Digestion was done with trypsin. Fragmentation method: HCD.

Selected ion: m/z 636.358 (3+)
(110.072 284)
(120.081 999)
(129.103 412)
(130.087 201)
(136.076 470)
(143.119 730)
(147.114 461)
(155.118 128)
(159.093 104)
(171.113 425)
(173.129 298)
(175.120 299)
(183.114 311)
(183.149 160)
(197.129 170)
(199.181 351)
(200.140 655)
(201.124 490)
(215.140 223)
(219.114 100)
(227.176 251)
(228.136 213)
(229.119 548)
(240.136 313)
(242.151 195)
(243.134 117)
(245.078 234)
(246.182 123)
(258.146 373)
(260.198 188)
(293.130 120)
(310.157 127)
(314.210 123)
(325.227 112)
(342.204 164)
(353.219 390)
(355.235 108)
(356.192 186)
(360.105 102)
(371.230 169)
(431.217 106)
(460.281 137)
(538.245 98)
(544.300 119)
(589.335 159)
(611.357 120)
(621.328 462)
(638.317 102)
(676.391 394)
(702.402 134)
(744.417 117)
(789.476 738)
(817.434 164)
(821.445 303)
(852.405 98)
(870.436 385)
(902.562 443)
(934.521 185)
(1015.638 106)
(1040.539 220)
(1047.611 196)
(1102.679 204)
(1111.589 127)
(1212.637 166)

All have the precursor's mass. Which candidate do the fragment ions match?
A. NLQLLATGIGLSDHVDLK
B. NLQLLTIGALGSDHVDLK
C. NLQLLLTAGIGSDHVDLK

The answer is C, NLQLLLTAGIGSDHVDLK. In terms of matched b and y ions, the counts are 5 for A, 7 for B and 9 for C.

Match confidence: 0.99
Annotation:
110.072: imm H
129.103: y1-H2O
130.087: y1-NH3
147.114: y1
200.140: a2
228.136: b2
260.198: y2
356.192: b3
611.357: y5
870.436: y8
1040.539: y10
1111.589: y11
1212.637: y12
Looks chimeric with: GISLILSTEIVK (2+), giving b2 171.113, y2 246.182, b3 258.146, b4 371.230, y6 676.391, y7 789.476, y8 902.562, y9 1015.638, y10 1102.679